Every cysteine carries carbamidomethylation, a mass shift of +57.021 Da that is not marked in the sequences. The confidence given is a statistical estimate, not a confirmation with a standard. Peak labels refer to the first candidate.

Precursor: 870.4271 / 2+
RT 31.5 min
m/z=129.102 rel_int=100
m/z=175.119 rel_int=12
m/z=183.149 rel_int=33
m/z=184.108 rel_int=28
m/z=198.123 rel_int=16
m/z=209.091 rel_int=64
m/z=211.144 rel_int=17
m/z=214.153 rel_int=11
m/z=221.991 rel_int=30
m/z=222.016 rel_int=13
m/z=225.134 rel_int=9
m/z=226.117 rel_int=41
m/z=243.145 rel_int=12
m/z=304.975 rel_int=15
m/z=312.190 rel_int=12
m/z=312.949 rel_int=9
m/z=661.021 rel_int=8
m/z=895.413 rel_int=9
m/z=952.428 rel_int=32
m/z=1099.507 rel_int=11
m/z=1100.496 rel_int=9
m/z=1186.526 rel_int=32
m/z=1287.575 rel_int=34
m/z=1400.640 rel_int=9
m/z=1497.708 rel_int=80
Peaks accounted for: 175.119 -> y1, 183.149 -> internal PL-CO, 211.144 -> internal PL, 225.134 -> b2-H2O, 226.117 -> b2-NH3, 243.145 -> b2, 312.190 -> internal PLT, 895.413 -> y9, 952.428 -> y10, 1099.507 -> y11, 1186.526 -> y12, 1287.575 -> y13, 1400.640 -> y14, 1497.708 -> y15
Top hit: NKPLTSFGSATSSEGTR
P(correct): 99%
Modified residues: none
Elemental formula: C72H118N22O28
Calculated mass: 1738.8486 Da
Error: -5.1 ppm
Share of listed intensity explained: 53%
Protein: Protein PRRC2C (Prrc2c, Q3TLH4)
Termini: one end was not made by the enzyme

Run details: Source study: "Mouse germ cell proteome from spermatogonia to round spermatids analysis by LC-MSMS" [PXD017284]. In terms of species, the sample is from Mus musculus. Recorded for this sample: material: male germ cells; fraction: fraction 3. The peptides result from digestion with trypsin. Acquisition details: instrument Q Exactive HF, fragmentation HCD.